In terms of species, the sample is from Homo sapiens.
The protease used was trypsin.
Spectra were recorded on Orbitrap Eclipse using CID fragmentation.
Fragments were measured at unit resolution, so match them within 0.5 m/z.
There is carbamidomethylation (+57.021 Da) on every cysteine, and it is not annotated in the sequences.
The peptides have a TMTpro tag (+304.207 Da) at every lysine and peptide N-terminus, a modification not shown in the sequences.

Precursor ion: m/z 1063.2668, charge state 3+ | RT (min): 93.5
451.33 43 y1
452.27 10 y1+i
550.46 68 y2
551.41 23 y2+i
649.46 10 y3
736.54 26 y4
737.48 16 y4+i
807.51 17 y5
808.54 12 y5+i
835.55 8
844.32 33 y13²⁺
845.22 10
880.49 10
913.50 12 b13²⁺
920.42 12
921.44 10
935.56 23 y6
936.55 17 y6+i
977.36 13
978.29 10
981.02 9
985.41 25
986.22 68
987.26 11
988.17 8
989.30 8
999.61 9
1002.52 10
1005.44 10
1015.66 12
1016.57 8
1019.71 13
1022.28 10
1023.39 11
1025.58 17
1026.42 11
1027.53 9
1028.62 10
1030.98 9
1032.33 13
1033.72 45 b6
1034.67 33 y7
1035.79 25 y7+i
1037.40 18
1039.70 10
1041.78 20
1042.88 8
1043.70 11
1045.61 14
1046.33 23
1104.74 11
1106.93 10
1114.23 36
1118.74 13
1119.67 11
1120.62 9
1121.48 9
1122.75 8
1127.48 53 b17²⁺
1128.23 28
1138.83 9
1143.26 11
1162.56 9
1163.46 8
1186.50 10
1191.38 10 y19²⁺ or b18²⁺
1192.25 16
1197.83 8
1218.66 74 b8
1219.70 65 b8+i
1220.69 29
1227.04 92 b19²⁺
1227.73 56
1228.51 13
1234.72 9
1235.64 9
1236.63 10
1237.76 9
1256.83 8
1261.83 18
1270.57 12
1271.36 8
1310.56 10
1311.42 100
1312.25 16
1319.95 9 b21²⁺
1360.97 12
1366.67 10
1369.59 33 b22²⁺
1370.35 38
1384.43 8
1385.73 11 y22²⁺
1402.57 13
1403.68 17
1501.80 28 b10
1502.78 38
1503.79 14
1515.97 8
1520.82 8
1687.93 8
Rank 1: ITQCLLGQPWPLNEAQVQASVVK
Reliability: 0.99
Modifications: only the fixed ones
Molecular formula: C131[13C]14H237N33[15N]4O40S
Precursor error: +2.0 ppm
Intensity explained: 41%
Bonds covered: 12 of 22
Protein: Treacle protein (TCOF1, Q13428)
Location: 1295-1317
Precursor neutral mass: 3186.779 Da